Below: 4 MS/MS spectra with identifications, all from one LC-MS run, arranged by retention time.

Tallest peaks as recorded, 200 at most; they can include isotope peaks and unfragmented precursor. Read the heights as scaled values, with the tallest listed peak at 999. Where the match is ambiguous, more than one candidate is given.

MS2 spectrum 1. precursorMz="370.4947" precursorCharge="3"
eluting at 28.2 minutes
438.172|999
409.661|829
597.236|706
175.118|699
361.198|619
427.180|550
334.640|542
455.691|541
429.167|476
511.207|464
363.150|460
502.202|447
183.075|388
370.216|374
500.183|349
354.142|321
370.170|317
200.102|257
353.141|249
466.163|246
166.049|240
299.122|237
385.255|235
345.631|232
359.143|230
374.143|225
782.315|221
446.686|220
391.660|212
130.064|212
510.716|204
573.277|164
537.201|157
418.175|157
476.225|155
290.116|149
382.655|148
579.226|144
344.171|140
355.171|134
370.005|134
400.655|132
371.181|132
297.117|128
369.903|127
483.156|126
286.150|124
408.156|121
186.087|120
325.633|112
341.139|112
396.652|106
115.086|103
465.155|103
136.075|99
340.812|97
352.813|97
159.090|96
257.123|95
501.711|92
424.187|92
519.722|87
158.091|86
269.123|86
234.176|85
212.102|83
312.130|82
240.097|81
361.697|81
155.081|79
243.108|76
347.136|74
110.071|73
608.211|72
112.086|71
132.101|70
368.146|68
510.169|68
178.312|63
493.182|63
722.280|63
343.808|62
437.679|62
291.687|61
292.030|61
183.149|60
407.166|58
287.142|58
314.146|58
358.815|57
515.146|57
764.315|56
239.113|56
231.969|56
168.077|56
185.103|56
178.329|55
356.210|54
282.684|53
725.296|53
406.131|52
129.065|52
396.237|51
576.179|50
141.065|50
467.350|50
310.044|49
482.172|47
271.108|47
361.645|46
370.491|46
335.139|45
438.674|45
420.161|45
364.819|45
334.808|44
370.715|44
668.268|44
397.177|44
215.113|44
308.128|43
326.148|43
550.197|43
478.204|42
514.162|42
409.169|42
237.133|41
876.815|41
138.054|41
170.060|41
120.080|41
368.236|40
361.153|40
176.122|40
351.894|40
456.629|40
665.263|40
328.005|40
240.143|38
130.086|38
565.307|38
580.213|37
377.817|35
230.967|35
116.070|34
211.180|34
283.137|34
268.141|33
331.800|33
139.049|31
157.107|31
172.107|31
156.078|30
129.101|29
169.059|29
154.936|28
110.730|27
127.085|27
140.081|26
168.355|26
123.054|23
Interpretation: AQGAGGAPDWR with an aluminium ion in place of three protons (+23.958 Da); the site is not settled (90%)
Assignments:
mz,ion
597.236,y4+
175.118,y1+
361.198,y2+
427.180,y8++
334.640,y5++
455.691,y9++
511.207,y10-NH3++
363.150,y6++
183.075,b2-NH3+
500.183,y3+
354.142,y6-H2O++
200.102,b2+
299.122,y4++
782.315,y7+
446.686,y9-H2O++
391.660,y7++
510.716,y10-H2O++
418.175,y8-H2O++
290.116,y4-H2O++
382.655,y7-H2O++
579.226,y4-H2O+
344.171,y2-NH3+
483.156,y3-NH3+
186.087,internal QG
325.633,y5-H2O++
159.090,imm(W)
257.123,b3+
519.722,y10++
158.091,y1-NH3+
240.097,b3-NH3+
243.108,internal GAGG
112.086,imm(R-NH3)
314.146,internal QGAG
239.113,b3-H2O+
725.296,y6+
129.065,internal GA
482.172,y3-H2O+
370.491,precursor+++
335.139,y5++ isotope
364.819,precursor-NH3+++
668.268,y5+
176.122,y1+ isotope
580.213,y4-NH3+
283.137,internal GGAP
157.107,y1-H2O+
172.107,a2+

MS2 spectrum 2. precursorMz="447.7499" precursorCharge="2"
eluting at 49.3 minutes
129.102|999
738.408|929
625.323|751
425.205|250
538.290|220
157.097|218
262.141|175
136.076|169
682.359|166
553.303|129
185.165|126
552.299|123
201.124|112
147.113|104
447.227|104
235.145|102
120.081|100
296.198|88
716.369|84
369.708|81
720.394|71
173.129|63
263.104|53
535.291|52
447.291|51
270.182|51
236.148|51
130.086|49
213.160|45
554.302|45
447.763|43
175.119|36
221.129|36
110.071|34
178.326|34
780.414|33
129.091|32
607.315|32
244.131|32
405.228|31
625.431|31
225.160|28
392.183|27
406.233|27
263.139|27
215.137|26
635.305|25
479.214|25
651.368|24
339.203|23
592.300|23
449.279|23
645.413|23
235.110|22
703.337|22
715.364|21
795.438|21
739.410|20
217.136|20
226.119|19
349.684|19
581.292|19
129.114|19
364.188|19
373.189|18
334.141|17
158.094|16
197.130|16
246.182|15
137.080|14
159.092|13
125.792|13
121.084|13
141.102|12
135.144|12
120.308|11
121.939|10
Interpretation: GVLSLYDK (99%)
Chemical formula: C41H67N9O13; Order not fixed by the main ion series: G1-V2
Assignments:
mz,ion
129.102,a2+
738.408,y6+
625.323,y5+
425.205,y3+
538.290,y4+
157.097,b2+
262.141,y2+
136.076,imm(Y)
185.165,internal VL-CO
201.124,internal LS
147.113,y1+
369.708,y6++
720.394,y6-H2O+
173.129,internal LS-CO
270.182,b3+
130.086,y1-NH3+
213.160,internal VL
607.315,y5-H2O+
244.131,y2-H2O+
392.183,internal LYD
479.214,internal SLYD
339.203,b4-H2O+
739.410,y6+ isotope
364.188,internal SLY
137.080,imm(Y) isotope

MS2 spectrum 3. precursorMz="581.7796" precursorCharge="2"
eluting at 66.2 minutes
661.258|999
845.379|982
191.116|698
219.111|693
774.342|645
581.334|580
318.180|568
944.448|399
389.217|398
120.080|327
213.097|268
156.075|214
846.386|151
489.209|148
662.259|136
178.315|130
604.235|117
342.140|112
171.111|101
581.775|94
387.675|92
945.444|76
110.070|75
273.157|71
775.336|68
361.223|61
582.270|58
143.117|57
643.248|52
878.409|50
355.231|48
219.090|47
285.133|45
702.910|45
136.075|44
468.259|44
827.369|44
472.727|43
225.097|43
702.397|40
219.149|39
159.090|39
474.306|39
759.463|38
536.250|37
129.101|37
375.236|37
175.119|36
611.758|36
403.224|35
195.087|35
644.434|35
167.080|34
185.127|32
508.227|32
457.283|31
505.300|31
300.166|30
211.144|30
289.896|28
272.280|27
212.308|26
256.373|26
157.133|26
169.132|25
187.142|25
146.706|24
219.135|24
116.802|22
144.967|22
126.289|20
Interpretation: AFVAIGDFEGH (99%)
Chemical formula: C54H75N13O16; Protein: Small ribosomal subunit protein uS5 (FGENESH: predicted gene_3.548, A0A061AXW8); Order not fixed by the main ion series: A1-F2
Assignments:
mz,ion
661.258,y6+
845.379,y8+
191.116,a2+
219.111,b2+
774.342,y7+
318.180,b3+
944.448,y9+
389.217,b4+
120.080,imm(F)
213.097,y2+
156.075,y1+
846.386,y8+ isotope
489.209,y4+
662.259,y6+ isotope
604.235,y5+
342.140,y3+
171.111,internal VA
581.775,precursor++
387.675,y7++
945.444,y9+ isotope
110.070,imm(H)
361.223,a4+
143.117,internal VA-CO
643.248,y6-H2O+
827.369,y8-H2O+
472.727,y9++
195.087,y2-H2O+
185.127,internal AI
300.166,b3-H2O+
157.133,internal AI-CO

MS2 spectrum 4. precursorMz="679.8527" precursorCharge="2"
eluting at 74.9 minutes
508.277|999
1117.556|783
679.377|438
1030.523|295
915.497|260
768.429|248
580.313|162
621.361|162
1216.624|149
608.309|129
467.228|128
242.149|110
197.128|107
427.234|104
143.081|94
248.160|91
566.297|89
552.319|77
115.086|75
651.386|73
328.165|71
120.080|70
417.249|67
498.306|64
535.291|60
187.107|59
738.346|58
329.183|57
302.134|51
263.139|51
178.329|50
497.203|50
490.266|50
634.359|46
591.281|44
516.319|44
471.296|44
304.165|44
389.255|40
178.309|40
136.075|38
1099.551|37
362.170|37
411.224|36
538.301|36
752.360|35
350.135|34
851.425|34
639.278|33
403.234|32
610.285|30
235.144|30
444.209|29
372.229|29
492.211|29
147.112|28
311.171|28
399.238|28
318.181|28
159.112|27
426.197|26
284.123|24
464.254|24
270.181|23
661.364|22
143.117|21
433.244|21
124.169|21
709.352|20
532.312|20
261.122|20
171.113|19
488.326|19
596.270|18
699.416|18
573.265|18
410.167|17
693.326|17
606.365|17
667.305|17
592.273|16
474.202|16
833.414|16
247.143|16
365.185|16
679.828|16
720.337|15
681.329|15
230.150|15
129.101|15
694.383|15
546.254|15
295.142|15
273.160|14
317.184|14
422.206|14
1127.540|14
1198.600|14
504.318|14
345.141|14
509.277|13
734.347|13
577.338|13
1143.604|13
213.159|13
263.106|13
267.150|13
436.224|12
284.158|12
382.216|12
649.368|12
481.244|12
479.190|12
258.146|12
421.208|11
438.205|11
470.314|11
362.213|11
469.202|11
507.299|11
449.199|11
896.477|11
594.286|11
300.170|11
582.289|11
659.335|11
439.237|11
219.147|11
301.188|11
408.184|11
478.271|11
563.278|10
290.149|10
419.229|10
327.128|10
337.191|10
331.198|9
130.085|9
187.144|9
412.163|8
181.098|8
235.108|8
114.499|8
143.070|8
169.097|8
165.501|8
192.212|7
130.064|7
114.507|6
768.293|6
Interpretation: AAVSDFFIPYTK (99%)
Chemical formula: C66H95N13O18; Order not fixed by the main ion series: none
Assignments:
mz,ion
508.277,y4+
1117.556,y9+
1030.523,y8+
915.497,y7+
768.429,y6+
621.361,y5+
1216.624,y10+
242.149,b3+
143.081,b2+
248.160,y2+
115.086,a2+
120.080,imm(F)
187.107,internal VS
738.346,b7+
329.183,b4+
302.134,internal VSD
497.203,internal SDFF
490.266,y4-H2O+
591.281,b6+
136.075,imm(Y)
1099.551,y9-H2O+
362.170,internal PYT
411.224,y3+
350.135,internal SDF
851.425,b8+
444.209,b5+
147.112,y1+
311.171,b4-H2O+
159.112,internal VS-CO
426.197,b5-H2O+
284.123,internal VSD-H2O
143.117,internal AV-CO
261.122,internal PY
171.113,internal AV
573.265,b6-H2O+
833.414,b8-H2O+
720.337,b7-H2O+
230.150,y2-H2O+
129.101,y1-H2O+
295.142,internal FF
509.277,y4+ isotope
267.150,internal FF-CO
258.146,internal AVS
449.199,internal VSDF
301.188,a4+
563.278,a6+
130.085,y1-NH3+
169.097,internal VS-H2O

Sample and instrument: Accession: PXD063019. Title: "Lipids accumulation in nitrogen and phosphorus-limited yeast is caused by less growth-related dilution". Organisms in this study: Yarrowia lipolytica and Rhodotorula toruloides. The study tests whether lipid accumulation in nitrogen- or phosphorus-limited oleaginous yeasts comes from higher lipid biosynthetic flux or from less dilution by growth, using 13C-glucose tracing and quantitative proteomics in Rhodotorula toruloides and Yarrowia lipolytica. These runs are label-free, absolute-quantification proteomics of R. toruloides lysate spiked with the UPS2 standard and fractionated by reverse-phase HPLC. Experimental condition: strain: IFO0880; material: cells; method: label-free data-dependent acquisition, Orbitrap Fusion Lumos. Protein digestion was performed with trypsin. Note that fragmentation was by HCD.